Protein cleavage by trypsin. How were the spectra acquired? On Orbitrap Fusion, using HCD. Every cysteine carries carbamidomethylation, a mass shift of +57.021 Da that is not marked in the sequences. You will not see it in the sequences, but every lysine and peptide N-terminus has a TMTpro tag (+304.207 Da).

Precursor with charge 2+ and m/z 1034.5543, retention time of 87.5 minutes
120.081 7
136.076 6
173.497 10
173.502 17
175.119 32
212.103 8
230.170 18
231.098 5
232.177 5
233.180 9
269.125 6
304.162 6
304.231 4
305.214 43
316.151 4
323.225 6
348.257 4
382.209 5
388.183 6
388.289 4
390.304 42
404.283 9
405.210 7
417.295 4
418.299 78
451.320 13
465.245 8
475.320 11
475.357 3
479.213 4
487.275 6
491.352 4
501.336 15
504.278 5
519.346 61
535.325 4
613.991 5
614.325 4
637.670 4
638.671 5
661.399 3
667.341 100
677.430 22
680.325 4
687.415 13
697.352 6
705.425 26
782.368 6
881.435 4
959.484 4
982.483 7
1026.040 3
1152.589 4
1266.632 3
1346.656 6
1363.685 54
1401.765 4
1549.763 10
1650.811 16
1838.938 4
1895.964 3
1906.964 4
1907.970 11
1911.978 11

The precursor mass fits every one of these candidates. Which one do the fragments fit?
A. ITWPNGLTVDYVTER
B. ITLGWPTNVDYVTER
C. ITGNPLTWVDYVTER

A, sequence ITWPNGLTVDYVTER. Number of matched b and y ions: 17 for A, 12 for B and 12 for C.

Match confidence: secure
Peak labels:
- y1+, 175.119
- y2+, 304.162
- y3+, 405.210
- y4+, 504.278
- y5+, 667.341
- y6+, 782.368
- y7+, 881.435
- y8+, 982.483
- y10+, 1152.589
- y11+, 1266.632
- y12+, 1363.685
- y13+, 1549.763
- y14+, 1650.811
- b1+, 418.299
- b2+, 519.346
- b3+, 705.425
- b10+, 1401.765
- y3-NH3+, 388.183
- y12-NH3+, 1346.656
- b2-H2O+, 501.336
- b3-H2O+, 687.415
- a1+, 390.304
- a2+, 491.352
- a3+, 677.430
- precursor-NH3++, 1026.040
- int. PN, 212.103
- int. TE, 231.098
- int. PNG, 269.125
- int. TVD, 316.151
- int. PNGL, 382.209
- int. TVDY, 479.213
- imm. Y, 136.076
- whole tag, 305.214